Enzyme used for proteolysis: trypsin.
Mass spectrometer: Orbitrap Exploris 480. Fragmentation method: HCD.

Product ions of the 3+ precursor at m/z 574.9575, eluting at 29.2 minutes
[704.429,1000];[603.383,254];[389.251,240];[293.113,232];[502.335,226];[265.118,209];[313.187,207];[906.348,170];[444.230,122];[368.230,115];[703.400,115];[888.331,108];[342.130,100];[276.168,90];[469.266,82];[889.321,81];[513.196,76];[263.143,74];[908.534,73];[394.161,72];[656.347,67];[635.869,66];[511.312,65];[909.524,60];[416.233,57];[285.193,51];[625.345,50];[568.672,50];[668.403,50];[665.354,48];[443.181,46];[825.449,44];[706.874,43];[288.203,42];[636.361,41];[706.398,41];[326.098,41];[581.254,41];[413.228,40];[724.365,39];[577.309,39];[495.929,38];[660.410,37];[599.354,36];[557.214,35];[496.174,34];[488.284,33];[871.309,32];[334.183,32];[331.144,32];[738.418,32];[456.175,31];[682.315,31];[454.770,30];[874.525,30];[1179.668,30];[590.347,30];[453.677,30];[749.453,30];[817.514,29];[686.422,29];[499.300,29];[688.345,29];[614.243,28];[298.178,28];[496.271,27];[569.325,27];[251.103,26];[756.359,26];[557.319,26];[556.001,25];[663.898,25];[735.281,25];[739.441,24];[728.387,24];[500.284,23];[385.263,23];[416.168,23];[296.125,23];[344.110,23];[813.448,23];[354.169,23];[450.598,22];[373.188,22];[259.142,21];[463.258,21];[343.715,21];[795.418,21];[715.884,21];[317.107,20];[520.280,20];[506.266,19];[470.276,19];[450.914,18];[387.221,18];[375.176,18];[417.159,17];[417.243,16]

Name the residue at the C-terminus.
Arginine, written R.

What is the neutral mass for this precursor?
Subtract 1.00728 from the m/z and multiply the result by 3: 1721.851 Da.

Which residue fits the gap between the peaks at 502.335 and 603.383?
The difference is 101.048, which corresponds to threonine (T), residue mass 101.048.

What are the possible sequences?
* YETPEDNGITTLLTR, probability 0.99

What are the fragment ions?
* 259.142 = y2-NH3
* 265.118 = a2
* 276.168 = y2
* 293.113 = b2
* 342.130 = int PED
* 343.715 = y6-H2O(2+)
* 389.251 = y3
* 394.161 = b3
* 443.181 = int TPED
* 456.175 = int PEDN
* 502.335 = y4
* 513.196 = int PEDNG
* 603.383 = y5
* 656.347 = y12-H2O(2+)
* 665.354 = y12(2+)
* 686.422 = y6-H2O
* 704.429 = y6
* 706.874 = y13-H2O(2+)
* 715.884 = y13(2+)
* 735.281 = b6
* 817.514 = y7
* 888.331 = b8-H2O
* 889.321 = b8-NH3
* 906.348 = b8

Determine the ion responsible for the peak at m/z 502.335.
That's y4 at m/z 502.335, in other words the last 4 residues (LLTR), charge 1+.

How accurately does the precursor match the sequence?
Theoretical m/z 574.9563; mass error +2.0 ppm.

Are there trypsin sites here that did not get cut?
There are none.